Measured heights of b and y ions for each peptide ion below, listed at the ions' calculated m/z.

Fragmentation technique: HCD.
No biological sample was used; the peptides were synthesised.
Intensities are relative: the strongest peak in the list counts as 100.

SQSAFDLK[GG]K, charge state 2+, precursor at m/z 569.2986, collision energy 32
[147.113, 7] <y1+>; [216.098, 63] <b2+>; [303.130, 12] <b3+>
[374.167, 1] <b4+>; [382.719, 2] <y5++>; [389.251, 31] <y2+>
[418.237, 1] <y6++>; [502.335, 21] <y3+>; [617.362, 26] <y4+>
[764.430, 44] <y5+>; [835.467, 32] <y6+>; [922.499, 100] <y7+>

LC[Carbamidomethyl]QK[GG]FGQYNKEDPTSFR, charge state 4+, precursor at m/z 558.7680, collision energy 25
[175.119, 2] <y1+>; [274.122, 40] <b2+>; [304.164, 42] <y5++>
[322.187, 4] <y2+>; [322.663, 7] <b4++>; [361.677, 1] <y6++>
[396.197, 9] <b5++>; [402.181, 9] <b3+>; [409.219, 35] <y3+>
[424.708, 7] <b6++>; [462.221, 2] <y11+++>; [481.228, 3] <y12+++>
[488.737, 9] <b7++>; [490.246, 7] <y8++>; [504.242, 4] <b11+++>
[510.267, 22] <y4+>; [530.251, 15] <y13+++>; [542.584, 31] <b12+++>
[547.267, 21] <y9++>; [570.269, 3] <b8++>; [574.935, 5] <b13+++>
[607.320, 88] <y5+>; [608.618, 6] <b14+++>; [610.964, 13] <y14+++>
[627.290, 3] <b9++>; [628.799, 65] <y10++>; [644.318, 16] <b4+>
[653.650, 34] <y15+++>; [691.338, 3] <b10++>; [692.828, 28] <y11++>
[706.994, 65] <y16+++>; [721.339, 100] <y12++>; [722.347, 31] <y6+>
[755.859, 3] <b11++>; [791.387, 11] <b5+>; [794.873, 26] <y13++>
[813.372, 36] <b12++>; [848.408, 6] <b6+>; [851.389, 12] <y7+>
[861.899, 3] <b13++>; [912.423, 2] <b14++>; [915.942, 4] <y14++>
[976.467, 4] <b7+>; [979.484, 3] <y8+>; [1093.527, 3] <y9+>

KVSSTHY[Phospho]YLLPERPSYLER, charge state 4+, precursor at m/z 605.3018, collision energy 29
[175.119, 11] <y1+>; [228.171, 5] <b2+>; [320.674, 10] <b6++>
[382.868, 4] <y9+++>; [442.189, 14] <b7++>; [460.751, 2] <y7++>
[503.282, 2] <b5+>; [523.721, 15] <b8++>; [552.271, 1] <b13+++>
[573.799, 71] <y9++>; [580.263, 16] <b9++>; [630.341, 32] <y10++>
[636.805, 11] <b10++>; [639.308, 9] <y14+++>; [640.341, 5] <b6+>
[672.991, 8] <y15+++>; [686.883, 26] <y11++>; [702.001, 9] <y16+++>
[731.012, 100] <y17+++>; [764.035, 65] <y18+++>; [768.414, 33] <y12++>
[889.929, 22] <y13++>; [958.459, 4] <y14++>; [1008.983, 1] <y15++>
[1046.434, 2] <b8+>; [1052.499, 2] <y16++>; [1159.518, 2] <b9+>

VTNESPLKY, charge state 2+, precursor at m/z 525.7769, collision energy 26
[182.081, 15] <y1+>; [201.123, 38] <b2+>; [310.176, 16] <y2+>
[315.166, 3] <b3+>; [423.260, 2] <y3+>; [425.719, 7] <y7++>
[435.240, 2] <b8++>; [444.209, 6] <b4+>; [476.243, 12] <y8++>
[520.313, 22] <y4+>; [531.241, 6] <b5+>; [607.345, 28] <y5+>
[628.294, 2] <b6+>; [736.388, 15] <y6+>; [741.378, 12] <b7+>
[850.430, 100] <y7+>; [869.473, 6] <b8+>; [951.478, 56] <y8+>

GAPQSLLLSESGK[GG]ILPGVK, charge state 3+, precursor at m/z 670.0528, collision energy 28
[129.066, 25] <b2+>; [147.113, 21] <y1+>; [226.119, 46] <b3+>
[303.203, 4] <y3+>; [354.177, 4] <b4+>; [400.255, 100] <y4+>
[434.784, 8] <y7++>; [463.295, 17] <y8++>; [506.811, 25] <y9++>
[513.340, 33] <y5+>; [554.293, 4] <b6+>; [571.332, 8] <y10++>
[614.848, 29] <y11++>; [626.424, 38] <y6+>; [671.390, 25] <y12++>
[727.932, 25] <y13++>; [784.475, 12] <y14++>; [827.991, 58] <y15++>
[867.493, 8] <b9+>; [892.020, 17] <y16++>; [925.583, 21] <y8+>
[940.546, 58] <y17++>; [1012.615, 21] <y9+>; [1141.658, 8] <y10+>
[1228.690, 21] <y11+>; [1341.774, 8] <y12+>

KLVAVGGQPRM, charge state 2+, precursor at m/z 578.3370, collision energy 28
[242.186, 20] <b2+>; [341.255, 26] <b3+>; [372.695, 2] <y7++>
[403.212, 11] <y3+>; [412.292, 20] <b4+>; [457.747, 2] <y9++>
[503.811, 5] <b10++>; [511.360, 32] <b5+>; [531.271, 3] <y4+>
[568.382, 5] <b6+>; [588.292, 16] <y5+>; [645.314, 98] <y6+>
[744.382, 56] <y7+>; [753.462, 7] <b8+>; [815.419, 84] <y8+>
[914.488, 100] <y9+>; [1027.572, 37] <y10+>

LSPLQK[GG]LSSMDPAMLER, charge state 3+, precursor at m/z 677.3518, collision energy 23
[175.119, 4] <y1+>; [201.123, 30] <b2+>; [298.176, 1] <b3+>
[304.162, 3] <y2+>; [358.692, 51] <y6++>; [391.232, 4] <b6++>
[411.260, 6] <b4+>; [416.205, 8] <y7++>; [417.246, 4] <y3+>
[447.774, 3] <b7++>; [481.725, 3] <y8++>; [525.241, 4] <y9++>
[534.806, 3] <b9++>; [539.319, 8] <b5+>; [548.286, 7] <y4+>
[568.757, 6] <y10++>; [600.326, 3] <b10++>; [619.323, 8] <y5+>
[657.840, 28] <b11++>; [716.376, 87] <y6+>; [746.368, 13] <y12++>
[781.457, 13] <b6+>; [810.398, 13] <y13++>; [831.403, 38] <y7+>
[866.940, 6] <y14++>; [894.541, 8] <b7+>; [915.466, 100] <y15++>
[958.982, 15] <y16++>; [962.443, 13] <y8+>; [1049.475, 14] <y9+>
[1136.507, 15] <y10+>; [1314.672, 7] <b11+>

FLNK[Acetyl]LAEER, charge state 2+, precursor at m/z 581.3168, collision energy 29
[175.119, 7] <y1+>; [261.160, 22] <b2+>; [304.162, 15] <y2+>
[375.203, 8] <b3+>; [394.219, 4] <y6++>; [433.204, 15] <y3+>
[451.241, 19] <y7++>; [504.241, 44] <y4+>; [507.783, 9] <y8++>
[545.308, 14] <b4+>; [617.325, 53] <y5+>; [658.392, 3] <b5+>
[787.431, 28] <y6+>; [901.474, 100] <y7+>; [1014.558, 7] <y8+>

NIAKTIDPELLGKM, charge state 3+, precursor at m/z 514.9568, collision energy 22
[150.058, 7] <y1+>; [228.134, 30] <b2+>; [278.153, 2] <y2+>
[281.175, 5] <y5++>; [299.171, 2] <b3+>; [335.175, 20] <y3+>
[378.716, 6] <b7++>; [394.223, 40] <y7++>; [427.243, 3] <b8++>
[448.259, 20] <y4+>; [451.736, 4] <y8++>; [491.764, 8] <b9++>
[548.306, 5] <b10++>; [561.343, 17] <y5+>; [604.848, 1] <b11++>
[622.850, 4] <y11++>; [641.398, 2] <b6+>; [658.368, 100] <y12++>
[690.385, 4] <y6+>; [714.910, 3] <y13++>; [756.425, 18] <b7+>
[787.438, 13] <y7+>; [982.520, 9] <b9+>; [1095.604, 2] <b10+>
[1116.597, 2] <y10+>

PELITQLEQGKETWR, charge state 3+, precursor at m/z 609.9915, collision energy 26
[227.103, 58] <b2+>; [340.187, 32] <b3+>; [452.735, 5] <y7++>
[453.271, 11] <b4+>; [573.799, 5] <y9++>; [591.289, 5] <y4+>
[637.828, 11] <y10++>; [682.377, 5] <b6+>; [688.352, 63] <y11++>
[744.894, 53] <y12++>; [776.405, 11] <y6+>; [801.436, 100] <y13++>
[865.957, 42] <y14++>; [904.464, 11] <y7+>; [1033.506, 5] <y8+>

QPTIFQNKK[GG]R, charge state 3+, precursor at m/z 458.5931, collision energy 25
[175.119, 2] <y1+>; [273.180, 1] <y3++>; [330.201, 3] <y4++>
[394.230, 7] <y5++>; [417.257, 5] <y2+>; [467.764, 100] <y6++>
[524.307, 23] <y7++>; [545.352, 2] <y3+>; [574.830, 47] <y8++>
[623.357, 4] <y9++>; [659.395, 7] <y4+>; [787.453, 3] <y5+>
[934.522, 2] <y6+>

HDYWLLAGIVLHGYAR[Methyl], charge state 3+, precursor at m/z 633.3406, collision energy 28
[189.135, 9] <y1+>; [253.093, 70] <b2+>; [309.161, 39] <y5++>
[365.703, 22] <y6++>; [415.238, 20] <y7++>; [416.156, 15] <b3+>
[450.224, 9] <b7++>; [478.735, 21] <b8++>; [480.257, 63] <y4+>
[500.290, 14] <y9++>; [535.277, 6] <b9++>; [535.809, 27] <y10++>
[584.811, 8] <b10++>; [592.351, 22] <y11++>; [602.236, 16] <b4+>
[617.315, 100] <y5+>; [648.893, 18] <y12++>; [709.883, 7] <b12++>
[715.320, 29] <b5+>; [730.399, 68] <y6+>; [741.933, 16] <y13++>
[823.464, 28] <y14++>; [828.404, 25] <b6+>; [829.468, 51] <y7+>
[880.978, 22] <y15++>; [899.441, 17] <b7+>; [956.462, 73] <b8+>
[999.573, 64] <y9+>; [1069.547, 38] <b9+>; [1070.611, 39] <y10+>
[1168.615, 18] <b10+>; [1183.695, 17] <y11+>; [1281.699, 8] <b11+>